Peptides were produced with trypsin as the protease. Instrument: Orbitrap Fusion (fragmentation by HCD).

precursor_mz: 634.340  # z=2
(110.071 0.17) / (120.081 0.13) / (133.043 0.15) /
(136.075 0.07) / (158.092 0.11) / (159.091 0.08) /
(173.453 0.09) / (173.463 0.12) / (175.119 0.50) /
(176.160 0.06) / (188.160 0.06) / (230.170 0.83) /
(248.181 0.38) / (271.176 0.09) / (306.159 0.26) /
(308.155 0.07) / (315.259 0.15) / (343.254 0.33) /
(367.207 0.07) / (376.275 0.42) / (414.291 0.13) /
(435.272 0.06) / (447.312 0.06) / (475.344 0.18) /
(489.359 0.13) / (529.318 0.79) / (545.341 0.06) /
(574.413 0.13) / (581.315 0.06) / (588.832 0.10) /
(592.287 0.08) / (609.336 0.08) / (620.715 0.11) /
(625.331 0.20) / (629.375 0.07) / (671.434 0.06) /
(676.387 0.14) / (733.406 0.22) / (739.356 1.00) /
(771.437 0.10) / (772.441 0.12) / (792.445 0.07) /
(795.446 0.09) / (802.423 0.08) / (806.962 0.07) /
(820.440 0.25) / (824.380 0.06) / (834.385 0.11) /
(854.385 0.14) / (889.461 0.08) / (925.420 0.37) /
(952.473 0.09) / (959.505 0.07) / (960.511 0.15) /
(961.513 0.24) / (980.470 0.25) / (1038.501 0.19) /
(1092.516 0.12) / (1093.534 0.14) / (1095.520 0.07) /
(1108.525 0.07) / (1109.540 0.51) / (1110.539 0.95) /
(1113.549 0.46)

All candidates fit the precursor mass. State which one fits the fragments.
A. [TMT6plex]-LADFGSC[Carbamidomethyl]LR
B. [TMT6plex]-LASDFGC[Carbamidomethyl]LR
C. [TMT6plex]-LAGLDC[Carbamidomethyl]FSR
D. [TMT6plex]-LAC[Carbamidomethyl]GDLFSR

The peptide is [TMT6plex]-LADFGSC[Carbamidomethyl]LR (A). Compare the matched b and y ions: 12 for A, 8 for B, 6 for C and 6 for D.

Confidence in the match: secure, 99%
Labelled peaks:
120.081  F immonium
133.043  C(cam) immonium
158.092  y1-NH3
175.119  y1
230.170  whole tag
271.176  y2-NH3
315.259  a1
343.254  b1
414.291  b2
529.318  b3
592.287  y5
625.331  prec-H2O(2+)
676.387  b4
733.406  b5
739.356  y6
792.445  a6
802.423  b6-H2O
820.440  b6
854.385  y7
925.420  y8
952.473  a7
980.470  b7